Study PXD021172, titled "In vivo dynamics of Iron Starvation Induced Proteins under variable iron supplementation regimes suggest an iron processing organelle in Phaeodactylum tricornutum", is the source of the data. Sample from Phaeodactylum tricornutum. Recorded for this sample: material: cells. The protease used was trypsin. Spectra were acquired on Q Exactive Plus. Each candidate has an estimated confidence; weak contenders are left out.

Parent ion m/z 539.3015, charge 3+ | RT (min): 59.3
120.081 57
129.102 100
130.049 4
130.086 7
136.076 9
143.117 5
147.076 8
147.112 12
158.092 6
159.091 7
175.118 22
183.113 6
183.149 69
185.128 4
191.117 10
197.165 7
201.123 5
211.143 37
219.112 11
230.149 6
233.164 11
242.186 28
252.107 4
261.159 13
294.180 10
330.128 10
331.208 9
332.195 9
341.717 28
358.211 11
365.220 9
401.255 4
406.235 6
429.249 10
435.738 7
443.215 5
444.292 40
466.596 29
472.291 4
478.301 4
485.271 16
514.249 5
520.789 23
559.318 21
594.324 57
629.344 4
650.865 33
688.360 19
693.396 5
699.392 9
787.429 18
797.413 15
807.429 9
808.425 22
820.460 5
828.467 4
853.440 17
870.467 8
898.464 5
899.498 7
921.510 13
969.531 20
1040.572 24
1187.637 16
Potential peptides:
- IPLFAVM[+57.0215]VEDLGVR	30%
Precursor neutral mass: 1614.883 Da
Labelled peaks:
y1: 175.118
y3: 331.208
y4: 444.292
y5: 559.318
y6: 688.360
y7: 787.429
b2: 211.143
y1-NH3: 158.092
a2: 183.149
internal-LFA: 332.195
internal-PLF: 358.211
internal-PLFA: 429.249
immonium F: 120.081